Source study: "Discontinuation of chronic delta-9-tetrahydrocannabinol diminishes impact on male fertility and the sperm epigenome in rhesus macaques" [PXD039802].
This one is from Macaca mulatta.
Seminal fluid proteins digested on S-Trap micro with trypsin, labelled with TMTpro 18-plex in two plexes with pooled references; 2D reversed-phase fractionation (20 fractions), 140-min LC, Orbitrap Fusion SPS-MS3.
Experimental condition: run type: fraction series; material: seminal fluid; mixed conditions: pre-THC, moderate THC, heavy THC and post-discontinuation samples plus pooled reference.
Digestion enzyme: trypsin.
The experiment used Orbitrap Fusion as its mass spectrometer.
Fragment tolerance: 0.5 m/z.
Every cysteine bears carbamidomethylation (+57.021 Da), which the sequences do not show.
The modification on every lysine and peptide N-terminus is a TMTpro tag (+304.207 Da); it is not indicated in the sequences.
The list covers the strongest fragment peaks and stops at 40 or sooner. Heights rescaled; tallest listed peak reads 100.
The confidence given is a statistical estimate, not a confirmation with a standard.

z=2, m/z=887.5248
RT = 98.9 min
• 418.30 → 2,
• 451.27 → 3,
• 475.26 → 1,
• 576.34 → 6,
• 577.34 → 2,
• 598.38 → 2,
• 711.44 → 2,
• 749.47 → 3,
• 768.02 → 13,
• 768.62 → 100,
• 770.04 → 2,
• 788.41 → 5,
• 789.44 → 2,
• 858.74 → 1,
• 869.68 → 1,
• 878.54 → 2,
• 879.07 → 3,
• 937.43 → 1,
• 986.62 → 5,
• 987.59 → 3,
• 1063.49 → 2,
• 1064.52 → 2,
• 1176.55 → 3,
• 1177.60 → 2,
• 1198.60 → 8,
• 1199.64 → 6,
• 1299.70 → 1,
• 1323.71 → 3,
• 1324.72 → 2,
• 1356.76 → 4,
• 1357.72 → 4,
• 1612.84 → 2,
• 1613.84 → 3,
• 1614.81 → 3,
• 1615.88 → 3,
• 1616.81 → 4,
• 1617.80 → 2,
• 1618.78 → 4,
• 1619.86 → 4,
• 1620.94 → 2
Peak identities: 451.27 = y1, 598.38 = y2, 711.44 = y3, 986.62 = y5, 1198.60 = y7, 1299.70 = y8, 1356.76 = y9, 418.30 = b1, 475.26 = b2, 576.34 = b3, 788.41 = b5, 1063.49 = b7, 1176.55 = b8, 1323.71 = b9, 878.54 = precursor-H2O++, 577.34 = b3 iso1, 789.44 = b5 iso1, 987.59 = y5 iso1, 1177.60 = b8 iso1, 1199.64 = y7 iso1, 1324.72 = b9 iso1
Possible sequences:
  LGTPDFQLFK | 99%
Mods: only the fixed ones; Elemental formula: C72[13C]14H134N14[15N]4O21; Theoretical neutral mass: 1773.0322 Da; Precursor mass error: +1.6 ppm; Cleavages seen: 7 of 9; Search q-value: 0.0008; Neutral mass: 1773.035 Da